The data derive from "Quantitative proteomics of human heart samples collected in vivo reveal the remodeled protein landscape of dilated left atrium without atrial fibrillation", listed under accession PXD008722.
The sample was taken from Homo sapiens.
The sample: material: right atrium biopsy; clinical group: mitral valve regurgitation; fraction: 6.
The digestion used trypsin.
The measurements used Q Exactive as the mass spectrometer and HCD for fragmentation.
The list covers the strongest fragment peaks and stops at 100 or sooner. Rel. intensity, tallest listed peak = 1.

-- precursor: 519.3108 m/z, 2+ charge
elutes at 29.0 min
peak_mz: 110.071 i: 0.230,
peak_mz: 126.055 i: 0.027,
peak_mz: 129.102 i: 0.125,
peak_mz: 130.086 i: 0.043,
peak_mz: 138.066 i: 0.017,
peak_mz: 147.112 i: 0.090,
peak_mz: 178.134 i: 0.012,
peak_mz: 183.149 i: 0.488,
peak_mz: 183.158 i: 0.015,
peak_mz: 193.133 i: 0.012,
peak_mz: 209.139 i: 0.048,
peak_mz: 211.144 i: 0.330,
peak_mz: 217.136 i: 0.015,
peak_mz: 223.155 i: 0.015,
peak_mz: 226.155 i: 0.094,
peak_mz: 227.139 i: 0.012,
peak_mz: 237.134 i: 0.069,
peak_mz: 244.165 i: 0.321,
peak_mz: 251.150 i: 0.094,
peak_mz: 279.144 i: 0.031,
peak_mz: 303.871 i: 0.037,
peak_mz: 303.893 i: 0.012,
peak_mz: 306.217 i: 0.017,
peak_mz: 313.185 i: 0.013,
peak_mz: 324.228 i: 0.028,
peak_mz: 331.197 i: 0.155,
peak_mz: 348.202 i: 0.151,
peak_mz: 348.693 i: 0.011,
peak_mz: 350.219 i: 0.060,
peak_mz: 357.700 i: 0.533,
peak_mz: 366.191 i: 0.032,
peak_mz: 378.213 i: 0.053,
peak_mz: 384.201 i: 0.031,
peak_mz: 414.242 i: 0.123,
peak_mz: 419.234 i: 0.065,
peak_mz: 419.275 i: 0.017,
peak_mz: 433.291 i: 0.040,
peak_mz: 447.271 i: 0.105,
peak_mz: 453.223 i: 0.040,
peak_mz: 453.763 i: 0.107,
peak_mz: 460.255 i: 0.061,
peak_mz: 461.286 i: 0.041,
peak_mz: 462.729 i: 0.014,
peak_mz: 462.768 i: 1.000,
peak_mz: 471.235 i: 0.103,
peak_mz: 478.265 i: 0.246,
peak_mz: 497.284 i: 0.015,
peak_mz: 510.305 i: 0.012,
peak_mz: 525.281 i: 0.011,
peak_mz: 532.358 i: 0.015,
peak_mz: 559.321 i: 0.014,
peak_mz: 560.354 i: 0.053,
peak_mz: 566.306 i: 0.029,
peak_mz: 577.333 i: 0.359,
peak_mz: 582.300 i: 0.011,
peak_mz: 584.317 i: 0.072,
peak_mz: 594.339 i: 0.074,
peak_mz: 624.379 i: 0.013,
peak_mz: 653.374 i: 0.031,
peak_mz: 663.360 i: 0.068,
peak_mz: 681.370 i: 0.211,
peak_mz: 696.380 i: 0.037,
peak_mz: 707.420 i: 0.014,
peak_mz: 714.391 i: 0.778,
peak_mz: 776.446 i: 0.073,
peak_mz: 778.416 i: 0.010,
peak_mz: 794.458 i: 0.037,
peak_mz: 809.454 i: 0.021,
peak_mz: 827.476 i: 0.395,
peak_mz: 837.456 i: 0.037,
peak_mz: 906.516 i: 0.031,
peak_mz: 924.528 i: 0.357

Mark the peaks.
147.112 y1, 244.165 y2, 331.197 y3, 478.265 y4, 577.333 y5, 714.391 y6, 357.700 y6 2+, 827.476 y7, 414.242 y7 2+, 924.528 y8, 462.768 y8 2+, 211.144 b2, 324.228 b3, 461.286 b4, 560.354 b5, 707.420 b6, 794.458 b7, 129.102 y1-H2O, 130.086 y1-NH3, 226.155 y2-H2O, 227.139 y2-NH3, 313.185 y3-H2O, 460.255 y4-H2O, 559.321 y5-H2O, 696.380 y6-H2O, 348.693 y6-H2O 2+, 906.516 y8-H2O, 453.763 y8-H2O 2+, 193.133 b2-H2O, 306.217 b3-H2O, 776.446 b7-H2O, 183.149 a2, 433.291 a4, 532.358 a5, 510.305 p-H2O 2+, 209.139 int HV-CO, 223.155 int LH-CO, 237.134 int HV, 251.150 int LH, 348.202 int PLH, 350.219 int LHV, 384.201 int HVF, 447.271 int PLHV, 471.235 int HVFS, 497.284 int LHVF, 594.339 int PLHVF, 681.370 int PLHVFS, 110.071 Imm-H

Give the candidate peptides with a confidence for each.
IPLHVFSPK
Match probability: 99%

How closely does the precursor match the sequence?
Expected m/z 519.3108; deviation +0.1 ppm.

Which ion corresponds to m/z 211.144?
That's b2 at m/z 211.144, in other words the first 2 residues (IP), charge 1+.